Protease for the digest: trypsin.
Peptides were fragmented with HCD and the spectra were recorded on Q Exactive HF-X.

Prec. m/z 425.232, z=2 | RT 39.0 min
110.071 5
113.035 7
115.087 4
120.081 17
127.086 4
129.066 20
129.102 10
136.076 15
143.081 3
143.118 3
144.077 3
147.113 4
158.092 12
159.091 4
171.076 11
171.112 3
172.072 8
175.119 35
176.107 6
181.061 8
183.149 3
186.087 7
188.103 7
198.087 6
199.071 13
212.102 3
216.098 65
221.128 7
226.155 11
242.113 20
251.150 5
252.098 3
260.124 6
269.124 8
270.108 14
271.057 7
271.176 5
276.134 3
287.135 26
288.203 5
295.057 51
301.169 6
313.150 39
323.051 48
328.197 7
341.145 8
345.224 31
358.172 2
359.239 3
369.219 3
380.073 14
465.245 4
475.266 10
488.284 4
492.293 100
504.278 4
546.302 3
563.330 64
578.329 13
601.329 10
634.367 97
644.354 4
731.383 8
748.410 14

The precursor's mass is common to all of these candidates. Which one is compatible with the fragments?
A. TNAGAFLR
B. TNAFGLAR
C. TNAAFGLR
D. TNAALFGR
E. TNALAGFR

Answer: C, TNAAFGLR.

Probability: 0.99
Matched peaks:
175.119  y1
288.203  y2
345.224  y3
492.293  y4
563.330  y5
634.367  y6
748.410  y7
216.098  b2
287.135  b3
358.172  b4
158.092  y1-NH3
271.176  y2-NH3
328.197  y3-NH3
475.266  y4-NH3
546.302  y5-NH3
731.383  y7-NH3
198.087  b2-H2O
199.071  b2-NH3
269.124  b3-H2O
270.108  b3-NH3
341.145  b4-NH3
188.103  a2
115.087  int AA-CO
143.081  int AA
143.118  int GL-CO
171.112  int GL
186.087  int NA
276.134  int AFG
120.081  imm F